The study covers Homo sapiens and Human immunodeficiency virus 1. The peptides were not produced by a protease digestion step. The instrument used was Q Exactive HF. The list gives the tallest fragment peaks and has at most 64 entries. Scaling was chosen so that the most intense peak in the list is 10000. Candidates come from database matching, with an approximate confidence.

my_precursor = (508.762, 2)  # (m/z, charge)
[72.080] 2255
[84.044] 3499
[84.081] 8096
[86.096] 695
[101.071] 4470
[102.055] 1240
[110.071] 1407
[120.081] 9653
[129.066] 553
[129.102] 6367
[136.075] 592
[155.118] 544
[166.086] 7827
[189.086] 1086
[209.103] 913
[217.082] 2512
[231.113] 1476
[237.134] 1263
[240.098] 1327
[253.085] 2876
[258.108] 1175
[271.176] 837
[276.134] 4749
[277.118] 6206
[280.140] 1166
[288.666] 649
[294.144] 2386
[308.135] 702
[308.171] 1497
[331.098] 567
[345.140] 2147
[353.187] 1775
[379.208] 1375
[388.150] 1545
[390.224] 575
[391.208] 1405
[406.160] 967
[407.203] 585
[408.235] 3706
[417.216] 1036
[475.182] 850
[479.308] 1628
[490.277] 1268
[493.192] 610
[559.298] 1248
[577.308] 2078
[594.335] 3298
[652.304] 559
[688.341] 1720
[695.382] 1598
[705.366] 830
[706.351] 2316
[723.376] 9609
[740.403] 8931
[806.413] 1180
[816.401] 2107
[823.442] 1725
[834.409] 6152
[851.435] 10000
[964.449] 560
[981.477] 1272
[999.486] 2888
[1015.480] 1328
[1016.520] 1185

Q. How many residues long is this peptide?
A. 9 residues in total.

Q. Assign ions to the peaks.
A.
b8 851.435
Imm-F 120.081
b7 723.376
Imm-K-NH3 84.081
y1 166.086
y2-NH3 277.118
b8-NH3 834.409
y2-H2O 276.134
Imm-Q 101.071
b4 408.235
Imm-E-H2O 84.044
b6 594.335
internal-SE 217.082
y2 294.144
b7-NH3 706.351
Imm-V 72.080
internal-SEQ 345.140
b6-NH3 577.308
b7-H2O++ 353.187
a8 823.442
a7 695.382
internal-AHV 308.171
Imm-H 110.071
b4-NH3 391.208
internal-AAHV 379.208
internal-EQ-H2O 240.098
b5-NH3 490.277
internal-HV 237.134
Imm-E 102.055
precursor 1016.520
internal-EQ 258.108
internal-AAH 280.140
internal-SE-CO 189.086
b8-H2O++ 417.216
y3-NH3 406.160
internal-AH 209.103
b3 271.176
b7-H2O 705.366
b6-H2O++ 288.666
y4-NH3 493.192
b4-H2O 390.224

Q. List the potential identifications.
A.
1) KAAHVSEQF (prob. 99%)

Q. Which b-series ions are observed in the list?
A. b3, b4, b6, b7 and b8.

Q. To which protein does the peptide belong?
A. Cullin-7 (CUL7, Q14999, Homo sapiens), residues 1212 to 1220.

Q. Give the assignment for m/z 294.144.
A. The annotation at m/z 294.144 is y2, which stands for the last 2 residues (QF), charge 1+.

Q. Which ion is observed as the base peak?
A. mz=851.435; ion=b8; description=the first 8 residues (KAAHVSEQ), charge 1+